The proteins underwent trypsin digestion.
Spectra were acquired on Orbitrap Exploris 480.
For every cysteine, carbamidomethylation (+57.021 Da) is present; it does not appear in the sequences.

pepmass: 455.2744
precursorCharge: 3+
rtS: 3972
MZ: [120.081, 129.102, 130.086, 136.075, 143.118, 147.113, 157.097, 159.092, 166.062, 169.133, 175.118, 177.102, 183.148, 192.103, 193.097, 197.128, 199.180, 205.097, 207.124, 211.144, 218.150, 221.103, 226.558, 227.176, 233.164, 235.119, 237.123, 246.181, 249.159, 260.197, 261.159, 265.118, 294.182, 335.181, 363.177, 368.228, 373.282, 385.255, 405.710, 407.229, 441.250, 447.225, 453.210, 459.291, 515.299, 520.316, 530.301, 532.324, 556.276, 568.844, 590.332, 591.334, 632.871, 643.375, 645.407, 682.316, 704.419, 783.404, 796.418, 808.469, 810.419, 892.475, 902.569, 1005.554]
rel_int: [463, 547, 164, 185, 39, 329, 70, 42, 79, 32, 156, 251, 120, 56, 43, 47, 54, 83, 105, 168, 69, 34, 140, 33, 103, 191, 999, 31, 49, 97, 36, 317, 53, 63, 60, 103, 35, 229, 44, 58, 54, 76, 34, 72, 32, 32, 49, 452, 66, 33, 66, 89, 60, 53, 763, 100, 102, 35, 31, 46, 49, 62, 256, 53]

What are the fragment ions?
* 120.081 = F immonium
* 129.102 = a2
* 130.086 = y1-17
* 147.113 = y1
* 157.097 = b2
* 260.197 = y2
* 363.177 = internal GAPH
* 373.282 = y3
* 520.316 = y9^2
* 568.844 = y10^2
* 632.871 = y12^2
* 902.569 = y8

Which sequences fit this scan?
VGAPHPLFTALIK [0.99]
Probably co-isolated: TYIFPIR (2+, m/z 455.26): y1 175.118, b2 265.118, y3 385.255, y4 532.324, y5 645.407, y6 808.469